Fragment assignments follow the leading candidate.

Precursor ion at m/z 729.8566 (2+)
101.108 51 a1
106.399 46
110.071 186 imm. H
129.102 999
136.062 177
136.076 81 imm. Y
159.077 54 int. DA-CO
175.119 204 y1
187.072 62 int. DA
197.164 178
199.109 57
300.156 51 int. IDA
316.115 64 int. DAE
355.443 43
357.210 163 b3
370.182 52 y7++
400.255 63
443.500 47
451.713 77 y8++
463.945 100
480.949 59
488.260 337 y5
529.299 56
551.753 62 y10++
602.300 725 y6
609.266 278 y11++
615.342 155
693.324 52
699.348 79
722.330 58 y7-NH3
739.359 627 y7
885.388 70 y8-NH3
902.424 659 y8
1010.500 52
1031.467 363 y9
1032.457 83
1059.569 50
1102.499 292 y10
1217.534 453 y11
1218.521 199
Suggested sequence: KIDAEYHNGANAR
ID confidence: 0.99
Modifications: none | Elemental formula: C61H95N21O21 | Monoisotopic mass: 1457.7011 Da | Backbone bonds with an ion: 8 of 12 | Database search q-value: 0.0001 | Protein: Heat shock protein STI1 (NCU00714, Q7SET2) | Residues: 482-494 | Taxon: Neurospora crassa | Precursor neutral mass: 1457.699 Da | Residues whose order the peaks leave open: K1-I2, G9-A12

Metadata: The sample was taken from Neurospora crassa. Sample conditions: strain: FGSC 2489; genotype: wild type; medium: Vogel's salts, pre-grown on 2% sucrose; treatment: glucomannodextrins; dose: 2 mM; time: 2 minute. The digest was prepared with trypsin. Spectra were acquired on Q Exactive.